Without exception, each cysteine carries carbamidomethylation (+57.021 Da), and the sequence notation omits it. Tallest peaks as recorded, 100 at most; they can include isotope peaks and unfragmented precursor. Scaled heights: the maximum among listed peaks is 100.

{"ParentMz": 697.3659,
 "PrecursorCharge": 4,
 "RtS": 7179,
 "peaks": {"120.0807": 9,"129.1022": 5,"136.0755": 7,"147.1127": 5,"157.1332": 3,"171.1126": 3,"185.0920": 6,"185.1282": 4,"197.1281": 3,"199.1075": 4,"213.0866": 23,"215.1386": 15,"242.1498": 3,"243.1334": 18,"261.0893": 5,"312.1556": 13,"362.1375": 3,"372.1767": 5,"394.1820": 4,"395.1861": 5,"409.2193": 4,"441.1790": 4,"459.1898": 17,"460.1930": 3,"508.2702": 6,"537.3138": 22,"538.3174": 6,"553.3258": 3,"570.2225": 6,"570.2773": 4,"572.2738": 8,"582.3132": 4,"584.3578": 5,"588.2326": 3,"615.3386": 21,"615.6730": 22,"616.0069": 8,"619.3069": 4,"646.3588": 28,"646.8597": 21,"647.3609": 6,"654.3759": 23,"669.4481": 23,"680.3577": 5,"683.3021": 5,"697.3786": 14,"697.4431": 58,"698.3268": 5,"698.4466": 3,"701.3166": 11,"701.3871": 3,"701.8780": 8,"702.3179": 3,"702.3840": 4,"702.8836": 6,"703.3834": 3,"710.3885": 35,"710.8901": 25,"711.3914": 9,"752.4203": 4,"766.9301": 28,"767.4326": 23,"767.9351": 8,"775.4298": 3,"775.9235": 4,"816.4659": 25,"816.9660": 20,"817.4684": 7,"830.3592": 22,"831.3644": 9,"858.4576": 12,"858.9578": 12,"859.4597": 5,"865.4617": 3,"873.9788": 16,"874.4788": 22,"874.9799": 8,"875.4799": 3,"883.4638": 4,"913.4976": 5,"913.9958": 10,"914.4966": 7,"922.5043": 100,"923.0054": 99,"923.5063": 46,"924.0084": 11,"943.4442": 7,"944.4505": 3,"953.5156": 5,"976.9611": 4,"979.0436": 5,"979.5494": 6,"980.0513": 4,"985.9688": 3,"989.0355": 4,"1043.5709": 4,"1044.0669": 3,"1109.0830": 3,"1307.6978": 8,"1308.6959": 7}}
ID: LEEPTMEIPDVLQGEIARLDSRFK, 99%
PTMs: none
Chemical formula: C122H200N32O40S
Monoisotopic mass: 2785.4320 Da
Precursor mass error: +0.9 ppm
Intensity explained: 78%
Bond coverage: 14 of 23
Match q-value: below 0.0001
Protein match: Mediator of RNA polymerase II transcription subunit 15 (LOC113501192, A0A7E5WBH3)
Location: 561-584
Taxon: Trichoplusia ni
Order taken from the database: L1-E2, P4-T5, G14-E15, I16-D20, S21-F23
Interpreted peaks:
m/z 922.5043: y16++
m/z 923.0054: y16++ isotope
m/z 923.5063: y16++ 2nd isotope
m/z 710.3885: y12++
m/z 646.3588: y11++
m/z 766.9301: y13++
m/z 710.8901: y12++ isotope
m/z 816.4659: y14++
m/z 767.4326: y13++ isotope
m/z 213.0866: internal-PD
m/z 874.4788: y15++ isotope
m/z 830.3592: b7
m/z 537.3138: y4
m/z 615.6730: y16+++ isotope
m/z 615.3386: y16+++
m/z 646.8597: y11++ isotope
m/z 816.9660: y14++ isotope
m/z 243.1334: b2
m/z 459.1898: internal-EPTM
m/z 873.9788: y15++
m/z 215.1386: a2
m/z 312.1556: internal-PDV
m/z 701.3166: b6
m/z 924.0084: y16++ 3rd isotope
m/z 913.9958: y16-NH3++
m/z 120.0807: imm F
m/z 711.3914: y12++ 2nd isotope
m/z 831.3644: b7 isotope
m/z 616.0069: y16+++ 2nd isotope
m/z 572.2738: internal-PTMEI
m/z 874.9799: y15++ 2nd isotope
m/z 701.8780: y12-NH3++
m/z 767.9351: y13++ 2nd isotope
m/z 943.4442: b8
m/z 817.4684: y14++ 2nd isotope
m/z 914.4966: y16-NH3++ isotope
m/z 647.3609: y11++ 2nd isotope
m/z 702.8836: y12-NH3++ 2nd isotope
m/z 538.3174: y4 isotope
m/z 185.0920: internal-PD-CO
m/z 979.5494: y17++ isotope
m/z 979.0436: y17++
m/z 129.1022: y1-H2O
m/z 372.1767: b3
m/z 147.1127: y1
m/z 913.4976: y16-H2O++
m/z 261.0893: internal-ME
m/z 683.3021: b6-H2O
m/z 1043.5709: y18++
m/z 199.1075: internal-PT
m/z 185.1282: internal-IA
m/z 570.2773: b5
m/z 980.0513: y17++ 2nd isotope
m/z 702.3840: y12-NH3++ isotope
m/z 157.1332: internal-IA-CO
m/z 701.3871: y12-H2O++
m/z 362.1375: internal-TME
m/z 865.4617: y15-NH3++
m/z 553.3258: y9++
m/z 1044.0669: y18++ isotope
m/z 460.1930: internal-EPTM isotope
m/z 703.3834: y12-NH3++ 3rd isotope
m/z 702.3179: b6 isotope
m/z 171.1126: internal-PT-CO
m/z 875.4799: y15++ 3rd isotope
m/z 1109.0830: y19++
m/z 242.1498: internal-LQ
m/z 944.4505: b8 isotope

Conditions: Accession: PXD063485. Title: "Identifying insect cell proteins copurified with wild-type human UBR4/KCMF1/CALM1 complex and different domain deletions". Sample organism: Trichoplusia ni. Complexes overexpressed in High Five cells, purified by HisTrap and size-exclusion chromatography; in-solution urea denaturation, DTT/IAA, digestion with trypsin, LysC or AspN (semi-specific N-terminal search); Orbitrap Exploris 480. For digestion, trypsin was used. Note that the data were acquired on Orbitrap Exploris 480 with HCD fragmentation.